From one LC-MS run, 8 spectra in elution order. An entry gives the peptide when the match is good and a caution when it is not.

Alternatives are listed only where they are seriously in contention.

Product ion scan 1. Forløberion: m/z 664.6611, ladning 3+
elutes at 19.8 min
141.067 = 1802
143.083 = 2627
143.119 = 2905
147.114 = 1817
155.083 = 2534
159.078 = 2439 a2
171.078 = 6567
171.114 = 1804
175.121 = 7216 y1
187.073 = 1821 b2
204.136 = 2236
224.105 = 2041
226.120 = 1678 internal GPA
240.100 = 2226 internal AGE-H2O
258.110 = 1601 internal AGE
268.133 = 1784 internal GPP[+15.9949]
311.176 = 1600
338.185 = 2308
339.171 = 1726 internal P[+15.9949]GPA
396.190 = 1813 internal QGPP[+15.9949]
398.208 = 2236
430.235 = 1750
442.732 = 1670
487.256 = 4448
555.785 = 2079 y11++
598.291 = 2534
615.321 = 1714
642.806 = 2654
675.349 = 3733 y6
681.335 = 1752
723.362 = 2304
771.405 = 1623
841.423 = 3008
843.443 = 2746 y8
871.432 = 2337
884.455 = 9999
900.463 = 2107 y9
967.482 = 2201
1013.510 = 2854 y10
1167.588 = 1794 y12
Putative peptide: GEP[+15.9949]GP[+15.9949]AGVQGPP[+15.9949]GPAGEEGKR - 35%

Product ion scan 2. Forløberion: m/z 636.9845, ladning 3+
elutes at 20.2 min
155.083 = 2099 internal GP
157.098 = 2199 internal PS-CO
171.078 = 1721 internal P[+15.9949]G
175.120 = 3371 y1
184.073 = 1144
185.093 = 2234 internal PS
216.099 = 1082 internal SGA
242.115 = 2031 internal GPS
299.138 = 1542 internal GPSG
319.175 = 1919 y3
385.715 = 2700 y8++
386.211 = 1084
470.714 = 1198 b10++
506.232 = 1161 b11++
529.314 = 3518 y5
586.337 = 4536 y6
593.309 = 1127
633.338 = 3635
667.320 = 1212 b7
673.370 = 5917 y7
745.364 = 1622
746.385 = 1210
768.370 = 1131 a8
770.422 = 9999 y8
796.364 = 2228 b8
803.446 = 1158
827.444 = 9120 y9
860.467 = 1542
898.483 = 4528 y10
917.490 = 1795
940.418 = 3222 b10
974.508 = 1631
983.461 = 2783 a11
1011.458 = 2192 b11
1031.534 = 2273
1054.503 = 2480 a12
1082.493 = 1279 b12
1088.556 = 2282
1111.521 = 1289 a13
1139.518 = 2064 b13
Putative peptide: GERGPP[+15.9949]GESGAAGPSGPIGSR - 65%

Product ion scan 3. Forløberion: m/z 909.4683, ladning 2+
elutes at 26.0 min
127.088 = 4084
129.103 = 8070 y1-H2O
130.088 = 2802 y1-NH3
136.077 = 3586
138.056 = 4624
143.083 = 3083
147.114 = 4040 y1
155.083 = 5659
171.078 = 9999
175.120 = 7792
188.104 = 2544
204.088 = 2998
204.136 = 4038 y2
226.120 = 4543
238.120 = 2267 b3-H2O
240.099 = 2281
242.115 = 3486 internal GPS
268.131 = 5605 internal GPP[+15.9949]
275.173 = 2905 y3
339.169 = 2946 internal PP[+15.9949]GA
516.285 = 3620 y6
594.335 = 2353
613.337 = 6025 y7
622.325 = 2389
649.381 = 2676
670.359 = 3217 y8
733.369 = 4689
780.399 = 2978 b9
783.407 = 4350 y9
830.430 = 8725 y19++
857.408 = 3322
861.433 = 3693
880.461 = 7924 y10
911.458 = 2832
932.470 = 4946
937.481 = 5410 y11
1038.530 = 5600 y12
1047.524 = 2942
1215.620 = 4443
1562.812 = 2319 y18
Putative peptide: TGPP[+15.9949]GPSGITGPP[+15.9949]GPP[+15.9949]GAAGK - 60%; alternatively TGPPGP[+15.9949]SGITGPP[+15.9949]GPP[+15.9949]GAAGK - 5%
The site of the modification is ambiguous.

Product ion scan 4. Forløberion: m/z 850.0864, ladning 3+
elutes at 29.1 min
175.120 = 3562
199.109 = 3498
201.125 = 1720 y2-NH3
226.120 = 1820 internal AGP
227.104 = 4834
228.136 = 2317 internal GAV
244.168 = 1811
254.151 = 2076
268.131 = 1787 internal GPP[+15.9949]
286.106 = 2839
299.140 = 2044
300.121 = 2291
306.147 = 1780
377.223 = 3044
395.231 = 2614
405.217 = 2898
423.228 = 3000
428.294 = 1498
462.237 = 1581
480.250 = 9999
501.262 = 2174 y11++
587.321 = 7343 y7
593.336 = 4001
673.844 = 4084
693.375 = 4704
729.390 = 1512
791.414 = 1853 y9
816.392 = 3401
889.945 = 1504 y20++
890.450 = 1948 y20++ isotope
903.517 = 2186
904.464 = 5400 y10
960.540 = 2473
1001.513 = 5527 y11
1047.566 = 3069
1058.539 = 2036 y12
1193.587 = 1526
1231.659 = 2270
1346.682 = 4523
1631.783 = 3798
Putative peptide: GNDGAVGAAGPP[+15.9949]GPTGPTGPP[+15.9949]GFP[+15.9949]GAAGAK - 30%

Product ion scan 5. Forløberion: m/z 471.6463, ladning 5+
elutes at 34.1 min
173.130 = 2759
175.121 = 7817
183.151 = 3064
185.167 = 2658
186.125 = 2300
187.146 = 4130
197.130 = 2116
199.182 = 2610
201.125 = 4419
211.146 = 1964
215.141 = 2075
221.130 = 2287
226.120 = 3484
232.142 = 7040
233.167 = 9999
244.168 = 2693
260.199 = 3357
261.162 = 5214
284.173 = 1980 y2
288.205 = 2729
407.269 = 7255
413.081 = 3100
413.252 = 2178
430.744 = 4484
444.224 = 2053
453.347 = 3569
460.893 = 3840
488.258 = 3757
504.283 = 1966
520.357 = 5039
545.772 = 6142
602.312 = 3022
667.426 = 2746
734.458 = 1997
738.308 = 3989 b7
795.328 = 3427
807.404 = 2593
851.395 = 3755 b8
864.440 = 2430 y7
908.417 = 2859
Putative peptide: AADHVEDLPGALSTLSDLH[+57.0215]AHK - 20%; alternatively AADHVEDLPGALSTLSD[+57.0215]LHAHK - 5%
The site of the modification is ambiguous.

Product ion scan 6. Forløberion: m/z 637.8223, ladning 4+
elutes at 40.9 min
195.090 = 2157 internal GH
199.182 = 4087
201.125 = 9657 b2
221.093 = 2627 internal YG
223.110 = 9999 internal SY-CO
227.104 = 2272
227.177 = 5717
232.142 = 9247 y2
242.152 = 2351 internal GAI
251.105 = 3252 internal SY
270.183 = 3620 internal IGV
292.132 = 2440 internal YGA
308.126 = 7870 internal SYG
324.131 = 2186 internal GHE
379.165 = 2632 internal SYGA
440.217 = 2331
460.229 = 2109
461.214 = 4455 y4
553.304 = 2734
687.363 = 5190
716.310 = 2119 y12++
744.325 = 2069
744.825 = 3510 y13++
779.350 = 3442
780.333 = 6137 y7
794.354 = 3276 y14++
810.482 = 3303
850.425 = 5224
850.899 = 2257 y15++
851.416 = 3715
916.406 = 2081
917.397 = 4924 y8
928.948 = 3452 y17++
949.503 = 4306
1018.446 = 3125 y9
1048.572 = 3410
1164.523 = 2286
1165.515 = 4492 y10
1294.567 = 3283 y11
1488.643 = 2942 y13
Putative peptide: SLSYGAIGVIVGHEFTHGFDNN[+0.9840]GR - 95%
Elemental formula: C113H166N32O36 | Share of listed intensity explained: 65% | Order not fixed by the main ion series: S1-L2, S3-I7, G8-V9, G18-D20, N21-N22, G23-R24

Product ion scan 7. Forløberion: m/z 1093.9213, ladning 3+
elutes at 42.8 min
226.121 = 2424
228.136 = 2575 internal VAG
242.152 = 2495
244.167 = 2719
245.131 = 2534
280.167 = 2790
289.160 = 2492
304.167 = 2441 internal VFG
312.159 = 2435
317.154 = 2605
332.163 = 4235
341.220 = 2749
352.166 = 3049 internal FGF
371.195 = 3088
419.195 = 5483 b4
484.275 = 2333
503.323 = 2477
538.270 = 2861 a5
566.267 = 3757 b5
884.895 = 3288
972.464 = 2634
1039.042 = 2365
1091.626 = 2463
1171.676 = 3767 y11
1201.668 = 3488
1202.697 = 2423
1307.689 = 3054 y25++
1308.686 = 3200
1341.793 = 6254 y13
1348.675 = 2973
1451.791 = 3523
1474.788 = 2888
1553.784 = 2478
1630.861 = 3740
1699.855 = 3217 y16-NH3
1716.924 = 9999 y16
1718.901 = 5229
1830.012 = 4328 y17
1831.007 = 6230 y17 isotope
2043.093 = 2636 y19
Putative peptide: DVFGFVAGSDQLNVISC[+57.0215]QGLSQSRPGISLVK picked at isotope +1 - 90%
Elemental formula: C143H232N40O46S | Share of listed intensity explained: 44% | Order not fixed by the main ion series: D1-G4, A7-L12, N13-V14, S16-Q18, G19-L20, S21-K31

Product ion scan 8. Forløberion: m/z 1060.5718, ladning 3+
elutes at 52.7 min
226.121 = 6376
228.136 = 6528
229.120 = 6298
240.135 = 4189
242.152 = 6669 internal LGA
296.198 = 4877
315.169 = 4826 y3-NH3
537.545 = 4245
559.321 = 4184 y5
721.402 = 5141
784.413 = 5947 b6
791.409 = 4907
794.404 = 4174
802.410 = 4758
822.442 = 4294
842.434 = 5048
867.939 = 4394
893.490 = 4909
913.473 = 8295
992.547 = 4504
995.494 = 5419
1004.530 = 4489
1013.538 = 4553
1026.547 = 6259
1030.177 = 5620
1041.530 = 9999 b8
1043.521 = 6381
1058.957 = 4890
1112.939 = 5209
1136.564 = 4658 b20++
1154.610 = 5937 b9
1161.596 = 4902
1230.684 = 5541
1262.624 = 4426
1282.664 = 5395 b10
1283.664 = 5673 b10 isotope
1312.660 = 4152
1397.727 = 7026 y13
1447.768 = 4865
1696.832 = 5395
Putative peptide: RLEQWAQELQQTGVLGAFESSFLNLQGK picked at isotope +2 - 90%
Elemental formula: C142H221N39O44 | Share of listed intensity explained: 28% | From protein: Laminin subunit beta-2 (Lamb2, P15800) | Location: 1213-1240 | Order not fixed by the main ion series: R1-A6, Q7-E8, Q11-L15, G16-S20, S21-L23, N24-K28

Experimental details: The study's record names Rattus norvegicus and Cavia porcellus. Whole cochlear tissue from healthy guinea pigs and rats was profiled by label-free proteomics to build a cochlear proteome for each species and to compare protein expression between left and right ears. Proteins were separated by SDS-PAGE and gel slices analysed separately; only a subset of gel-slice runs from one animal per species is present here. Whole cochlea protein extraction, SDS-PAGE separation (about 90 µg protein), in-gel trypsin digestion of gel slices; nanoLC (UltiMate 3000) on Q Exactive Orbitrap, data-dependent top-10 MS/MS, label-free. Sample conditions: run type: fraction series; material: cochlea (whole tissue); health: healthy; extract: SDS-PAGE in-gel trypsin digest; fraction: gel slice 2. The peptides come from proteins digested with trypsin. Which instrument and fragmentation? Q Exactive and HCD.